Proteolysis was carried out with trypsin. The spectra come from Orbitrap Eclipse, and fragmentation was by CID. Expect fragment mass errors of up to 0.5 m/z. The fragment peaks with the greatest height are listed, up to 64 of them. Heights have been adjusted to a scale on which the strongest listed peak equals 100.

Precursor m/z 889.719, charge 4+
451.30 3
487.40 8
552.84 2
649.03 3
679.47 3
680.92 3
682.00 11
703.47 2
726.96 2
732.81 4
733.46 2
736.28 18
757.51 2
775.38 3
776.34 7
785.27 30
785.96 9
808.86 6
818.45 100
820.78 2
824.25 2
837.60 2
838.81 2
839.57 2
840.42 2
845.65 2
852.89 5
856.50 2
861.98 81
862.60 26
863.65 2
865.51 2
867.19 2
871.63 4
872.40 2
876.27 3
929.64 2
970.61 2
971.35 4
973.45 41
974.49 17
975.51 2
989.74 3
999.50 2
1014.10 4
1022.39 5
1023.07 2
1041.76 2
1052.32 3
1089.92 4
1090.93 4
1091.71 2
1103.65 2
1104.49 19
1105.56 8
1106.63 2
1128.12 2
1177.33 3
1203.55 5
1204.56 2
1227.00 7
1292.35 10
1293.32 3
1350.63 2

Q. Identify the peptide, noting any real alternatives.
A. (+304.21)-LLLHSDRDPIPDVPAVYFVMPTEENIDR [confident]

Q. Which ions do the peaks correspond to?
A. {"y6+": 775.38, "y7+": 876.27, "y8+": 973.45, "y8++": 487.40, "y9+": 1104.49, "y10+": 1203.55, "y11+": 1350.63, "b16+++": 682.00, "b17+++": 736.28, "b18++": 1177.33, "b18+++": 785.27, "b19+++": 818.45, "b20++": 1292.35, "b20+++": 861.98, "y8+ 13C": 974.49, "y9+ 13C": 1105.56, "y10+ 13C": 1204.56}